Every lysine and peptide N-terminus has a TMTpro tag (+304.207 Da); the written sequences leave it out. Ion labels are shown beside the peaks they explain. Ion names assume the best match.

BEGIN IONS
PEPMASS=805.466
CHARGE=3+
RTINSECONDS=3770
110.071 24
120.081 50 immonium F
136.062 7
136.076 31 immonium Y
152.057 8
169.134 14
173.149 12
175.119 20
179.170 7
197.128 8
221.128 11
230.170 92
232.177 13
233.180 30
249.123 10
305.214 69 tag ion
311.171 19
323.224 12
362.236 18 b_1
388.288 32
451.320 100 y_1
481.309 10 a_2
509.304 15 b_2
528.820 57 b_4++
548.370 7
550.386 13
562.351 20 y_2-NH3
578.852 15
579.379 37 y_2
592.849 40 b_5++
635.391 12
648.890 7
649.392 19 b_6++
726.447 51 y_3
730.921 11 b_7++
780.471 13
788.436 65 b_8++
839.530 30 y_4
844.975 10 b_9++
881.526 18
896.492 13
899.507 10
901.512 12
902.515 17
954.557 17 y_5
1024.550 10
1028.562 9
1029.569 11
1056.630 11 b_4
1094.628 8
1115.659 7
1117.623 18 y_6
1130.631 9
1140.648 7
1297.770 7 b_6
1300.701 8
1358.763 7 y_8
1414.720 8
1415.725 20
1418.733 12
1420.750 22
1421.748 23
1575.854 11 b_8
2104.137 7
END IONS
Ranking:
  GFKDQIYDIFQK [0.99]
Formula: C95[13C]21H179N19[15N]6O29
Calculated mass: 2413.3827 Da
Share of listed intensity explained: 53%
Bonds covered: 10 of 11
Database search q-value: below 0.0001
Protein: Eukaryotic initiation factor 4A-I (EIF4A1, P60842)
Species: Homo sapiens
Neutral mass: 2413.376 Da
Stretches of unproven order: K3-D4

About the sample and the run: Organism of origin: Homo sapiens. Recorded for this sample: strain: LNCaP; material: nuclear lysate. Protein cleavage by trypsin. Fragmentation: HCD; instrument: Orbitrap Exploris 480.